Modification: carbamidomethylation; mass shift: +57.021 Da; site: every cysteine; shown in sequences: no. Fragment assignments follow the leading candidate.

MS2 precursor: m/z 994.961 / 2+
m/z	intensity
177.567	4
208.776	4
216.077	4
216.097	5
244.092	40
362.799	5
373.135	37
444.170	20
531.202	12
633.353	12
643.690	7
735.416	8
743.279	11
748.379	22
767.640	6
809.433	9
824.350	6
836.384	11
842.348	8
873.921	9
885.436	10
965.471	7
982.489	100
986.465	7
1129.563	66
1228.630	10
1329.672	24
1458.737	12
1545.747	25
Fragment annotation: y6 (633.353), y7 (748.379), y8 (885.436), y9 (982.489), y10 (1129.563), y11 (1228.630), y12 (1329.672), y14 (1545.747), b2 (244.092), b3 (373.135), b4 (444.170), b5 (531.202), y9-NH3 (965.471), b7-H2O (743.279), b8-H2O (842.348), a2 (216.097)
Interpretation: NEEASETVFPHDTTANVK (very high)
PTMs: none | Formula: C84H129N23O33 | Bond coverage: 11 of 17 | Source protein: Breast cancer type 2 susceptibility protein (BRCA2, P51587) | Taxon: Homo sapiens | Residues whose order the peaks leave open: N1-E2, T13-K18

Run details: Source organism: Homo sapiens. Sample conditions: strain: K562; treatment: none (nuclear proteome); extract: nuclear extract, FASP digest; method: label-free, SAX fractionation; fraction: SAX pH 8. Digestion: trypsin. Precursor fragmentation: HCD.